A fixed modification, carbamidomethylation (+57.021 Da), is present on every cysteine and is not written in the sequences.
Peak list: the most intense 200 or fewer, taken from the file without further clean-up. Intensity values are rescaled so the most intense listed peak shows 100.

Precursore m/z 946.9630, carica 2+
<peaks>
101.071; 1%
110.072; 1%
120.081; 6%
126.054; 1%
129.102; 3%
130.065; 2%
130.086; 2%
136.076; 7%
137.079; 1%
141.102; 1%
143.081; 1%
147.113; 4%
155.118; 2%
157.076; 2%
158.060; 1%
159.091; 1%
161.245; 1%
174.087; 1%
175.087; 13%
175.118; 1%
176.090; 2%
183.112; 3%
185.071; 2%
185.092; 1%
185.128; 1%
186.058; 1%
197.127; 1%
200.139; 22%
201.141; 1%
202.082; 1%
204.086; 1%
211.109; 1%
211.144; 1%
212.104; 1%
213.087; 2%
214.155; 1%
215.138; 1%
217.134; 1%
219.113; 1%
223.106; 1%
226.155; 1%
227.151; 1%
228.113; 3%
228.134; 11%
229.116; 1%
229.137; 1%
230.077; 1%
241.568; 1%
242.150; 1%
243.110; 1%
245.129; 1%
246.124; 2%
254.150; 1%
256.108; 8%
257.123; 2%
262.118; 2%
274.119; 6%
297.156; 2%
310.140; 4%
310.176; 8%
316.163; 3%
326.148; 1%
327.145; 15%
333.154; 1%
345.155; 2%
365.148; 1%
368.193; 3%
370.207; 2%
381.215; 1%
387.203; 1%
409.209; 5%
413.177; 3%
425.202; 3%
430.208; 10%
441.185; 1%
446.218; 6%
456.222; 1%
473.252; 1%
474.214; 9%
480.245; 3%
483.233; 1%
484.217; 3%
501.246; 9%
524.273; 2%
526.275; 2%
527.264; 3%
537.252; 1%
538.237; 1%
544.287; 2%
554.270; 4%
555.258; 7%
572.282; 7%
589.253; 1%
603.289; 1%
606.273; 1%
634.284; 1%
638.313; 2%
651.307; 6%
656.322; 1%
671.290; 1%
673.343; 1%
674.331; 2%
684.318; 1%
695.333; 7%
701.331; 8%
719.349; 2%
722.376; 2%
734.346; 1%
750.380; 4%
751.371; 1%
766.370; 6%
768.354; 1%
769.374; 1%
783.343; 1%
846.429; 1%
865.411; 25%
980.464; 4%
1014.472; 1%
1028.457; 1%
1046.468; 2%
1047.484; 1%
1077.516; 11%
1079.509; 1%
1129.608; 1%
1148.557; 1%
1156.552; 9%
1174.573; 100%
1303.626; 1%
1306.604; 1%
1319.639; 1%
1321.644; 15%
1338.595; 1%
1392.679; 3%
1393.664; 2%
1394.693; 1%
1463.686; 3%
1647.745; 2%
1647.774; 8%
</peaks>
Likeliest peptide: NLW[+15.9949]AAFPPDVAGNVDYK
Posterior probability: 90%
Competing matches: none close
PTMs: oxidation on W3
Formula: C88H125N21O26
Precursor error: +0.5 ppm
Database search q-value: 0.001
Neutral mass: 1891.911 Da
Matched peaks:
ion	m/z
Imm-F	120.081
y1-H2O	129.102
y1-NH3	130.086
Imm-Y	136.076
Imm-Y M+1	137.079
int AA	143.081
y1	147.113
Imm-W	159.091
int PD-CO	185.092
a2	200.139
a2 M+1	201.141
b2-NH3	211.109
int PD	213.087
int FP-CO	217.134
int AF	219.113
b2	228.134
b2 M+1	229.137
int AGN	243.110
int FP	245.129
int W[+15.9949]A-CO	246.124
int W[+15.9949]A	274.119
int PPD	310.140
y2	310.176
int LW[+15.9949]	316.163
int W[+15.9949]AA	345.155
int LW[+15.9949]A	387.203
int PPDV	409.209
b3-NH3	413.177
y3	425.202
b3	430.208
a4	473.252
int PPDVA	480.245
b4-H2O	483.233
b4-NH3	484.217
b4	501.246
y4	524.273
a5	544.287
b5-H2O	554.270
b5-NH3	555.258
b5	572.282
y5	638.313
y6	695.333
b6	719.349
y7	766.370
y9	980.464
y10	1077.516
y11-H2O	1156.552
y11	1174.573
y12-H2O	1303.626
y12	1321.644
y13	1392.679
y15-H2O	1647.774

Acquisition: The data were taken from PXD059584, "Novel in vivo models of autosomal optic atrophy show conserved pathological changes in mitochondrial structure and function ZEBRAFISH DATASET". The sample was taken from Danio rerio. Sample conditions: material: larval heads. Proteolysis: trypsin. Recorded on Q Exactive. Where isotope peaks gave a fragment's charge, it was converted to its singly charged m/z.